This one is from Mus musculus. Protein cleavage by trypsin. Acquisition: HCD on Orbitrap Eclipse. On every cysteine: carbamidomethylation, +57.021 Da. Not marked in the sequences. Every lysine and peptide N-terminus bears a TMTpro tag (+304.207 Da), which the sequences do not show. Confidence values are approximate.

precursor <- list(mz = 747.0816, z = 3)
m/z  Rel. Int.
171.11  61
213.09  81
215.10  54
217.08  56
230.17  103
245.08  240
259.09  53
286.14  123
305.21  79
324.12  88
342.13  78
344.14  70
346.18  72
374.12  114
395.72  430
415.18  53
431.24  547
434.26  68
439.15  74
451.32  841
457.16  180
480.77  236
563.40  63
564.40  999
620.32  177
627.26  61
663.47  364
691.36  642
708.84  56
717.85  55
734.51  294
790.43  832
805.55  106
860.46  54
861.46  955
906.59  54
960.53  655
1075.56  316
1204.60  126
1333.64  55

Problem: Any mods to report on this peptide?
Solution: None.

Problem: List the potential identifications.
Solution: EGEAVAVDEETAAVLK [99%]

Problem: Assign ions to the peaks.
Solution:
internal AV: 171.11
internal VD: 215.10
internal DE-28: 217.08
internal DE: 245.08
internal EE: 259.09
internal AVD: 286.14
tag ion: 305.21
internal VDE: 344.14
internal DEE: 374.12
internal AVDE: 415.18
b1: 434.26
y1: 451.32
y2: 564.40
b3: 620.32
y3: 663.47
b4: 691.36
y4: 734.51
b5: 790.43
y5: 805.55
b6: 861.46
y6: 906.59
b7: 960.53
b8: 1075.56
b9: 1204.60
b10: 1333.64

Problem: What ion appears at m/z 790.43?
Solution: You are looking at b5 at m/z 790.43, which corresponds to the first 5 residues (EGEAV), charge 1+.

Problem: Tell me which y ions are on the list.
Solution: y1, y2, y3, y4, y5 and y6.

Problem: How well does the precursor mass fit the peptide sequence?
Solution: The calculated value is m/z 747.0820, and the resulting error is -0.5 ppm.